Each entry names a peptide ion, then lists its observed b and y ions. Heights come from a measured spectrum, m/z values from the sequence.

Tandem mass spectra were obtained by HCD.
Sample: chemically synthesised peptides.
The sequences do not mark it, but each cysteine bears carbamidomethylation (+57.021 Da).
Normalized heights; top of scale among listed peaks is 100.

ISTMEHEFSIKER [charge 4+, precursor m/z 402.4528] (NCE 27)
175.12(8) = y1
201.12(6) = b2
216.63(3) = y3²⁺
273.17(3) = y4²⁺
304.16(8) = y2
316.69(5) = y5²⁺
349.19(3) = y8³⁺
390.22(11) = y6²⁺
392.20(3) = y9³⁺
432.26(25) = y3
435.88(28) = y10³⁺
454.75(7) = y7²⁺
469.56(46) = y11³⁺
498.57(90) = y12³⁺
523.27(65) = y8²⁺
545.34(8) = y4
587.80(49) = y9²⁺
632.37(15) = y5
653.32(100) = y10²⁺
703.84(15) = y11²⁺
779.44(16) = y6
908.48(14) = y7
1045.54(3) = y8

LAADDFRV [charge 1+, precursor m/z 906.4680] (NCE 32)
185.13(5) = b2
256.17(2) = b3
274.19(3) = y2
371.19(3) = b4
421.26(100) = y3
486.22(5) = b5
536.28(30) = y4
633.29(2) = b6
789.39(10) = b7

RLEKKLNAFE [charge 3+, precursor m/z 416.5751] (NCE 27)
148.06(62) = y1
270.19(4) = b2
295.13(11) = y2
328.22(3) = b5²⁺
384.76(5) = b6²⁺
399.24(10) = b3
441.78(6) = b7²⁺
477.30(91) = b8²⁺
527.33(6) = b4
550.83(100) = b9²⁺
655.42(4) = b5
768.51(2) = b6
882.55(2) = b7

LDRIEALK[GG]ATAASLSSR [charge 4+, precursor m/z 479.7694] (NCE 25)
175.12(7) = y1
229.12(4) = b2
231.64(8) = y4²⁺
262.15(10) = y2
275.15(6) = y5²⁺
310.67(3) = y6²⁺
314.18(11) = b5²⁺
349.18(100) = y3
349.70(5) = b6²⁺
456.59(6) = b12³⁺
462.27(37) = y4
485.60(3) = b13³⁺
527.31(8) = b8²⁺
549.30(55) = y5
553.30(11) = y10²⁺
562.82(6) = b9²⁺
563.32(10) = y15³⁺
601.66(7) = y16³⁺
609.84(4) = y11²⁺
613.35(9) = b10²⁺
620.34(21) = y6
627.35(19) = b5
645.36(7) = y12²⁺
648.87(10) = b11²⁺
684.39(13) = b12²⁺
691.37(5) = y7
698.38(25) = b6
709.88(5) = y13²⁺
727.90(16) = b13²⁺
792.42(7) = y8
811.47(25) = b7
863.46(6) = y9
1053.61(4) = b8

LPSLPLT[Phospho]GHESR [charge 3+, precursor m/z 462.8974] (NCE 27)
175.12(5) = y1
211.14(30) = b2
262.15(14) = y2
264.63(6) = y4²⁺
293.14(11) = y5²⁺
298.18(36) = b3
391.19(13) = y3
411.26(9) = b4
488.72(100) = y8²⁺
508.31(5) = b5
528.25(8) = y4
545.26(14) = y9²⁺
585.27(15) = y5
637.30(26) = y11²⁺
976.42(21) = y8

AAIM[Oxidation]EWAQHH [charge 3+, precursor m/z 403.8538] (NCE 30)
143.08(72) = b2
156.08(100) = y1
256.17(11) = b3
293.14(50) = y2
421.19(24) = y3
477.70(71) = y7²⁺
492.23(87) = y4
534.24(14) = y8²⁺
678.31(66) = y5
807.35(76) = y6
954.39(26) = y7

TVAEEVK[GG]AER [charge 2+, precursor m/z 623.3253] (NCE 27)
175.12(5) = y1
201.12(37) = b2
272.16(12) = b3
304.16(5) = y2
375.20(14) = y3
401.20(5) = b4
423.23(4) = y6²⁺
487.75(3) = y7²⁺
523.27(40) = y8²⁺
530.25(4) = b5
572.80(4) = y9²⁺
617.34(23) = y4
629.31(2) = b6
716.40(21) = y5
845.45(31) = y6
871.45(3) = b7
942.49(1) = b8
974.49(27) = y7
1045.53(100) = y8
1071.53(2) = b9

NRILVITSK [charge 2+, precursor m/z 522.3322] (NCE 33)
147.11(42) = y1
234.14(71) = y2
249.16(2) = b4²⁺
271.15(7) = b2
298.70(3) = b5²⁺
335.19(49) = y3
355.24(2) = b6²⁺
384.24(5) = b3
405.76(8) = b7²⁺
448.28(15) = y4
449.28(3) = b8²⁺
497.32(28) = b4
547.34(6) = y5
596.39(100) = b5
660.43(5) = y6
709.47(77) = b6
773.51(5) = y7
810.52(38) = b7
897.55(20) = b8

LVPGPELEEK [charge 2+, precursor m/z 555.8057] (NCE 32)
147.11(3) = y1
213.16(8) = b2
276.16(6) = y2
372.69(11) = y6²⁺
405.20(2) = y3
449.73(100) = y8²⁺
518.28(4) = y4
647.32(1) = y5
744.38(14) = y6
801.40(22) = y7
898.45(32) = y8

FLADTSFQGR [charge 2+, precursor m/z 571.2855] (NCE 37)
175.12(19) = y1
232.14(6) = y2
261.16(29) = b2
332.20(2) = b3
360.20(6) = y3
507.27(13) = y4
594.30(20) = y5
695.35(55) = y6
810.37(35) = y7
881.41(100) = y8
994.50(11) = y9